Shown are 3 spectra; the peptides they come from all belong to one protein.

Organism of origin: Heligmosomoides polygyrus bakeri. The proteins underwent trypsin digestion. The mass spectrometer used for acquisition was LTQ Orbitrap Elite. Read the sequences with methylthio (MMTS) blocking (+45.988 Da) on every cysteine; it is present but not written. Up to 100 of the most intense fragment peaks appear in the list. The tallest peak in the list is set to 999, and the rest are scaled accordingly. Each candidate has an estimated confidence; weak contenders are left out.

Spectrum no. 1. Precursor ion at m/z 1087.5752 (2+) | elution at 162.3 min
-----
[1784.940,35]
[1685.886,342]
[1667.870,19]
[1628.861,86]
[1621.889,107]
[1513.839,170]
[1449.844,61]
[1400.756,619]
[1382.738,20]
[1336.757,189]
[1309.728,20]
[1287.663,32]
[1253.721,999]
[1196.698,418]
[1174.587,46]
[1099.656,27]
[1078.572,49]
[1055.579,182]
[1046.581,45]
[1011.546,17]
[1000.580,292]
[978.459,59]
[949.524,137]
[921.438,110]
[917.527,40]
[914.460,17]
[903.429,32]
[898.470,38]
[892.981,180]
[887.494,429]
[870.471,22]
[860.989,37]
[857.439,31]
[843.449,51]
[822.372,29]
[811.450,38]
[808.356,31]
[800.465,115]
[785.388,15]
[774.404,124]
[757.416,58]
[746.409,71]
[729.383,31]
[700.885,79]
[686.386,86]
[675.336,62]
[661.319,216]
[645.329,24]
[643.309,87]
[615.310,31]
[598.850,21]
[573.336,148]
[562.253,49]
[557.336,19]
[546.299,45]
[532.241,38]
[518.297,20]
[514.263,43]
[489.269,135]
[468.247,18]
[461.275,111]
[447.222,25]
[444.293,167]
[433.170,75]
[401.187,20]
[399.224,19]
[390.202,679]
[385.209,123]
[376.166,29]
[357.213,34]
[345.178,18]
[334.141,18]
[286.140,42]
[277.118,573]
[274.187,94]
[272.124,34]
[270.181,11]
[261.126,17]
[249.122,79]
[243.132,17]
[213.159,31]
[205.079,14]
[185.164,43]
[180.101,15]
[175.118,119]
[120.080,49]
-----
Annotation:
y12 1253.721
b3 390.202
y13 1400.756
b2 277.118
y8 887.494
y11 1196.698
y16 1685.886
y9 1000.580
b6 661.319
y13-CH4SO 1336.757
precursor-CH4SO++ 1055.579
y17++ 892.981
y14 1513.839
y4 444.293
y5 573.336
y18++ 949.524
b4 489.269
b7 774.404
internal LVGD 385.209
y1 175.118
y7 800.465
a4 461.275
b8 921.438
y16-CH4SO 1621.889
y2 274.187
b6-H2O 643.309
y15 1628.861
a2 249.122
y13++ 700.885
a7 746.409
y14-CH4SO 1449.844
b9 978.459
y16++ 843.449
precursor-H2O++ 1078.572
Imm-F 120.080
b11 1174.587
internal LV-CO 185.164
internal GDI 286.140
y18-CH4SO++ 917.527
y16-CH4SO++ 811.450
internal VGD 272.124
b8-H2O 903.429
b12 1287.663
b8-CH4SO 857.439
internal LV 213.159
y10 1099.656
y8-NH3 870.471
y11++ 598.850
internal M(+15.99)GPV 401.187
y13-H2O 1382.738
internal ELVG 399.224
y16-H2O 1667.870
internal IM(+15.99) 261.126
internal EL 243.132
b9-CH4SO 914.460
internal LVG 270.181
Call: FELVGDIM(+15.99)GPVLSNIEGLVR
Reliability: 0.99

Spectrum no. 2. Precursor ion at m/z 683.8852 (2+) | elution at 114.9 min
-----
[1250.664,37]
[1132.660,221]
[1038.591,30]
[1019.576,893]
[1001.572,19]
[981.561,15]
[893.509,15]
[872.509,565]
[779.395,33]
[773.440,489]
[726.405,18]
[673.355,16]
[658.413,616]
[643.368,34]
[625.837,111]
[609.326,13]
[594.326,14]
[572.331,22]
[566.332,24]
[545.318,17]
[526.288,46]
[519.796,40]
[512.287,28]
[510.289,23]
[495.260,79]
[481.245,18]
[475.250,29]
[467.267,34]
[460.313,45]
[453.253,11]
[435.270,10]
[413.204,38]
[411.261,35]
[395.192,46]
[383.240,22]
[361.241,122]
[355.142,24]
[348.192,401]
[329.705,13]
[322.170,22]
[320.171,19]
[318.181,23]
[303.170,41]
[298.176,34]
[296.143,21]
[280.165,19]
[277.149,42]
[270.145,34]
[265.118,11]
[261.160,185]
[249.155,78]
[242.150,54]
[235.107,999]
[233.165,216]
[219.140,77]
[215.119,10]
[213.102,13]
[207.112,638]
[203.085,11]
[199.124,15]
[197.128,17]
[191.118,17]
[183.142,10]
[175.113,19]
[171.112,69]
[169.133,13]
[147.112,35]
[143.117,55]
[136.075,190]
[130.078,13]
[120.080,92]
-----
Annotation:
b2 235.107
y9 1019.576
a2 207.112
y6 658.413
y8 872.509
y7 773.440
b3 348.192
y10 1132.660
internal IF-CO 233.165
Imm-Y 136.075
internal IF 261.160
y3 361.241
Imm-F 120.080
b4 495.260
y4 460.313
internal VDPT 413.204
y1 147.112
internal PTVL 411.261
internal PTV 298.176
a4 467.267
a5 566.332
y9++ 510.289
y9-H2O 1001.572
internal PTV-H2O 280.165
b5 594.326
Call: AYIFVDPTVLTK
Reliability: 0.99

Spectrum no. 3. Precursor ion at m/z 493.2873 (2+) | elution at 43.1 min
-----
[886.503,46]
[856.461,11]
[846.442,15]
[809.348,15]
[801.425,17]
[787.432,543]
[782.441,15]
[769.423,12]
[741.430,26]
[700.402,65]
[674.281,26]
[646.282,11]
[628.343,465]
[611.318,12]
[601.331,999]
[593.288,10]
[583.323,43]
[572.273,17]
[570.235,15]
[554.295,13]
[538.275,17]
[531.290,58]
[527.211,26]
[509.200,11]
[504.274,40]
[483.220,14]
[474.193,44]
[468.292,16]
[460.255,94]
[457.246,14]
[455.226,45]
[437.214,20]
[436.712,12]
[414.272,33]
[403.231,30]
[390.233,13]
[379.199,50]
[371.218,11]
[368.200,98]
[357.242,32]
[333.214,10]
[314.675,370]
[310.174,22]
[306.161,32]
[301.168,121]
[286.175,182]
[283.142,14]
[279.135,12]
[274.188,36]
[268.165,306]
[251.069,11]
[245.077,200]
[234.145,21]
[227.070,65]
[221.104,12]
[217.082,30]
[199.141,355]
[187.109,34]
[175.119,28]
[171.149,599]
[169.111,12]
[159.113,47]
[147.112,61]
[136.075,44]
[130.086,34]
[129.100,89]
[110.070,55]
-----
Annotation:
y7 601.331
a2 171.149
y9 787.432
b2 199.141
b3-H2O 268.165
b3 286.175
y7++ 301.168
y1-H2O 129.100
y8 700.402
y1 147.112
internal VS-CO 159.113
y10 886.503
internal PGGGVS 455.226
y7-H2O 583.323
y6 504.274
y1-NH3 130.086
internal VS 187.109
y2 234.145
y4 390.233
y9-H2O 769.423
y3 333.214
Call: VVSVPGGGVSK
Reliability: 0.99

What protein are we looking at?
NTR domain-containing protein (HPBE_LOCUS16109, A0A183G3U2).

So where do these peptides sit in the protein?
VVSVPGGGVSK (204-214), FELVGDIMGPVLSNIEGLVR (293-312), AYIFVDPTVLTK (397-408).

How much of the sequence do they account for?
43/791 residues (5%).